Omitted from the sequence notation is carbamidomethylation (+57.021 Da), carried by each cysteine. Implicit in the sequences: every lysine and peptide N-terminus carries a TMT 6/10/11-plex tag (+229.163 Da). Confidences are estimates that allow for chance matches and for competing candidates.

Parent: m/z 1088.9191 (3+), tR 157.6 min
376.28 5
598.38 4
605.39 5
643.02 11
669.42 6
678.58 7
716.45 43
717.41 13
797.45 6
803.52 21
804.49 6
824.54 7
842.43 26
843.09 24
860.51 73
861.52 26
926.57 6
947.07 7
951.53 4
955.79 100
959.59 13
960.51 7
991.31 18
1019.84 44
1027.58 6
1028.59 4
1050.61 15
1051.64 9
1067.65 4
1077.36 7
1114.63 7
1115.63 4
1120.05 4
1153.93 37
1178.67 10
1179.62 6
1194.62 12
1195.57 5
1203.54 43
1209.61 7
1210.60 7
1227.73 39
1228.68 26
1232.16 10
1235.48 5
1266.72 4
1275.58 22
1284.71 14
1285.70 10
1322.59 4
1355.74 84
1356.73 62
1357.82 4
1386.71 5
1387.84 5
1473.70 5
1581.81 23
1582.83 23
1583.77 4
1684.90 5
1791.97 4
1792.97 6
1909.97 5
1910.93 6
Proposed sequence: PSALAQETSLGAPEPLSGEQLVGSPQDK (prob. 0.99)
Theoretical neutral mass: 3263.7291 Da | Mass error: +2.0 ppm | Protein match: DNA excision repair protein ERCC-6-like (ERCC6L, Q2NKX8) | Location: 1165-1192 | Organism: Homo sapiens | Neutral mass: 3263.735 Da | Order not fixed by the main ion series: P1-L4, P13-E14, P15-L16, G18-L21, P25-Q26
Ion assignments: 376.28 is y1, 716.45 is y4, 803.52 is y5, 860.51 is y6, 959.59 is y7, 1386.71 is y11, 1473.70 is y12, 1909.97 is y16, 955.79 is y16++, 991.31 is y17++, 1019.84 is y18++, 598.38 is b4, 669.42 is b5, 797.45 is b6, 926.57 is b7, 1027.58 is b8, 1114.63 is b9, 1227.73 is b10, 1284.71 is b11, 643.02 is b11++, 1355.74 is b12, 1581.81 is b14, 1791.97 is b16, 1153.93 is b21++, 1203.54 is b22++, 1275.58 is b24++, 1387.84 is b26++, 1209.61 is b10-H2O, 1210.60 is b10-NH3, 842.43 is y14++ or y6-H2O, 1194.62 is b22-H2O++ or b22-NH3++, 717.41 is y4 isotope, 804.49 is y5 isotope, 861.52 is y6 isotope, 960.51 is y7 isotope, 1028.59 is b8 isotope, 1115.63 is b9 isotope, 1228.68 is b10 isotope, 1285.70 is b11 isotope, 1356.73 is b12 isotope, 1582.83 is b14 isotope, 1910.93 is y16 isotope

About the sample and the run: The sample originates from Homo sapiens. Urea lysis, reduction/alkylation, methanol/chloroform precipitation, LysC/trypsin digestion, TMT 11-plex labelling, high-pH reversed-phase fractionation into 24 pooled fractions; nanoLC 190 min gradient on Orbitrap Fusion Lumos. The sample: run type: fraction series; strain: Jurkat; material: cells; health: T-cell acute lymphoblastic leukemia cell line; time: 4 hours; tmt channels: vehicle (DMSO) x3, ALV1 1 µM, ALV2 1 µM; fraction: 2. Digestion: trypsin. Recorded with CID fragmentation (instrument: Orbitrap Fusion Lumos). Fragment masses are of low resolution, good to about 0.5 m/z.